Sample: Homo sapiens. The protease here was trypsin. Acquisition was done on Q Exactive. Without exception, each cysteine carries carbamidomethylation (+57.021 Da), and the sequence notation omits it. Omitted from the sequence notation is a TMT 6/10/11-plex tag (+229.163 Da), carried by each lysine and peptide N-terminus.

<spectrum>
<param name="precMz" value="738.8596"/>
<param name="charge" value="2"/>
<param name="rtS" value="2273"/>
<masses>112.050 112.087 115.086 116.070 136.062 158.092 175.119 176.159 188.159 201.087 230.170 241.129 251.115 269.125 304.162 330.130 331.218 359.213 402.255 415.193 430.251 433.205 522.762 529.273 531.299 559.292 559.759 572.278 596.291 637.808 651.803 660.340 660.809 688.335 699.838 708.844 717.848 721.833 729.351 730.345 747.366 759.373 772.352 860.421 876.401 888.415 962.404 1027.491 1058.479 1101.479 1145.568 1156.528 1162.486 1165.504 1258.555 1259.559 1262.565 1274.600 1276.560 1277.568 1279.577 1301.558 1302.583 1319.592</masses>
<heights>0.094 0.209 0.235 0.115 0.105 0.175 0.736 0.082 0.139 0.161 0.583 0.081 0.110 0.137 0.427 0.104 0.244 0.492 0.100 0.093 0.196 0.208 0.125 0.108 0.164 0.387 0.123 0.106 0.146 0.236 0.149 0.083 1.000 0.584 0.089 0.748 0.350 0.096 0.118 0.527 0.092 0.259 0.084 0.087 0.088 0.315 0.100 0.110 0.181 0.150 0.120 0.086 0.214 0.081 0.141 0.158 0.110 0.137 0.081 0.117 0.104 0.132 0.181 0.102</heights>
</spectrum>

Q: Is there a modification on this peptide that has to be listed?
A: No, none to report.

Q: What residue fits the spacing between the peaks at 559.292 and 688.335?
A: The spacing comes out at 129.043. That corresponds to glutamate (E), residue mass 129.043.

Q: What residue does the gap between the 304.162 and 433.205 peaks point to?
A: Gap 129.043: glutamate (E), residue mass 129.043.

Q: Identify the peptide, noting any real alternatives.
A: EAEEAEREER
Assignment confidence: near certain, 99%
Could also be: none

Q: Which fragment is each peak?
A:
mz,ion
112.087,imm R-NH3
158.092,y1-NH3
175.119,y1
201.087,int(AE)
230.170,cleaved tag
304.162,y2
330.130,int(AEE)
331.218,a1
359.213,b1
402.255,a2
415.193,y3-H2O
430.251,b2
433.205,y3
522.762,b7^2
531.299,a3
559.292,b3
559.759,y9^2
572.278,y4-NH3
651.803,b9^2
660.340,a4
688.335,b4
730.345,precursor-NH3^2
759.373,b5
772.352,y6-NH3
860.421,a6
888.415,b6
1027.491,b7-NH3
1101.479,y9-NH3
1156.528,b8-NH3

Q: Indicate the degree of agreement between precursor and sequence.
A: Error -0.6 ppm vs. calculated m/z 738.8600.

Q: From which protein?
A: DDRGK domain-containing protein 1 (DDRGK1, Q96HY6), residues 136 to 145.